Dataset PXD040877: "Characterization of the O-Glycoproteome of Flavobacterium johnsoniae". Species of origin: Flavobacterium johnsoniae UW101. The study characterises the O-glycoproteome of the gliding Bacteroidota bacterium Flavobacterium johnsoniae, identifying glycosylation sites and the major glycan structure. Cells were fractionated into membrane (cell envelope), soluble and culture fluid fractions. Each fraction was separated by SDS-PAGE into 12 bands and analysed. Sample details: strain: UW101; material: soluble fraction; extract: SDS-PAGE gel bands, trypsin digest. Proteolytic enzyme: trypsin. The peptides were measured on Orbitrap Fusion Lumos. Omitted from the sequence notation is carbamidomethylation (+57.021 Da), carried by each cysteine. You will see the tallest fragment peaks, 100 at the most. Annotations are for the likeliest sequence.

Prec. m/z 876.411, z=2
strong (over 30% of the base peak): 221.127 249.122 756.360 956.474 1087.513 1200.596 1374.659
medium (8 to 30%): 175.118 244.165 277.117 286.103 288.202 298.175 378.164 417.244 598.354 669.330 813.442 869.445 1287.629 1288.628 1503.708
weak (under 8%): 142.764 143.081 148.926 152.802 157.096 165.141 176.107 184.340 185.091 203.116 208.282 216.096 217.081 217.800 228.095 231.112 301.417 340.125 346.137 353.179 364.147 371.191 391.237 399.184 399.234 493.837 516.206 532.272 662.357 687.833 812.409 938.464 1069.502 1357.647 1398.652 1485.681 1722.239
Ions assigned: 175.118 y1 +R, 288.202 y2 +L, 417.244 y3 +E, 532.272 y4 +D, 669.330 y5 +H, 756.360 y6 +S, 869.445 y7 +L, 956.474 y8 +S, 1087.513 y9 +M, 1200.596 y10 +L, 1287.629 y11 +S, 1374.659 y12 +S, 687.833 y12^2+, 1503.708 y13 +E, 249.122 b2 +TF, 378.164 b3 +E, 399.234 y3-H2O, 938.464 y8-H2O, 1069.502 y9-H2O, 1357.647 y12-NH3, 1485.681 y13-H2O, 231.112 b2-H2O, 221.127 a2, 217.081 internal ES, 277.117 internal FE, 340.125 internal SHD, 346.137 internal FES-H2O, 364.147 internal FES, 1288.628 y11 isotope
Peptide: TFESSLMSLSHDELR
Confidence in the match: near certain, 99%
Not ruled out: none found
Modifications: none; Formula: C74H118N20O27S; Matched intensity: 80%; Species: Flavobacterium johnsoniae; Neutral mass: 1750.807 Da; Residues the ladder does not order: T1-F2